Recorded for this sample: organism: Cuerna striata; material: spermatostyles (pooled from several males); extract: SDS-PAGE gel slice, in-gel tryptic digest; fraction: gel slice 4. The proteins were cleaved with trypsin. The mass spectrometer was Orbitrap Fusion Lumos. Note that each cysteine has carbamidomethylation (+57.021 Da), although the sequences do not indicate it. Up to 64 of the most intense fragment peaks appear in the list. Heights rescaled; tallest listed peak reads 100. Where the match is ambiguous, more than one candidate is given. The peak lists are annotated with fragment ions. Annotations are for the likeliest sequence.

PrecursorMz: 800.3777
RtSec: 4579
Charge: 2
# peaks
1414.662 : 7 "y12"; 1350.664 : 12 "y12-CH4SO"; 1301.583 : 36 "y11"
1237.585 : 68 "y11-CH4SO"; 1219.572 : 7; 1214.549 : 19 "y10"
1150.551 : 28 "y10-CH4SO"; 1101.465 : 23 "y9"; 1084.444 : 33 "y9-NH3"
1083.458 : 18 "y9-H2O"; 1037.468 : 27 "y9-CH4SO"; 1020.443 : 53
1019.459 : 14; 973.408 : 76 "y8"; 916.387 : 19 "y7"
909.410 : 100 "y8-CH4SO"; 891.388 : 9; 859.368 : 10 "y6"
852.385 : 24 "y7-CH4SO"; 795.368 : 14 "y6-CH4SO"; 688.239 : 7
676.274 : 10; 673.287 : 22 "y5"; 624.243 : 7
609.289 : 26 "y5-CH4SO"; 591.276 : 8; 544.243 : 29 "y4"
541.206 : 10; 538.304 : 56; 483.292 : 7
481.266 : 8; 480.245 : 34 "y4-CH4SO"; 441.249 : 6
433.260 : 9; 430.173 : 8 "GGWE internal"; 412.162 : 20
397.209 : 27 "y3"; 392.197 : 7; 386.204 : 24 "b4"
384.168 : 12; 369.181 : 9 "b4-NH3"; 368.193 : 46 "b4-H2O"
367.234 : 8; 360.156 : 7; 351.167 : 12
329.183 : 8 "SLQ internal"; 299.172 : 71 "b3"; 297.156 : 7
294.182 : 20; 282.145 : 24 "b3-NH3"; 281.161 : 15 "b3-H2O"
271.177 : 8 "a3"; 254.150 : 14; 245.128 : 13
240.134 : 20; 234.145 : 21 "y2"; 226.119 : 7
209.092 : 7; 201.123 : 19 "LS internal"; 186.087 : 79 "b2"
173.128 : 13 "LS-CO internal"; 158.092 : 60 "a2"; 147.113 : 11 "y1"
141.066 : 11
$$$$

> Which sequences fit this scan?
* NALSLQGGWEM(+15.99)YSK: secure, 99%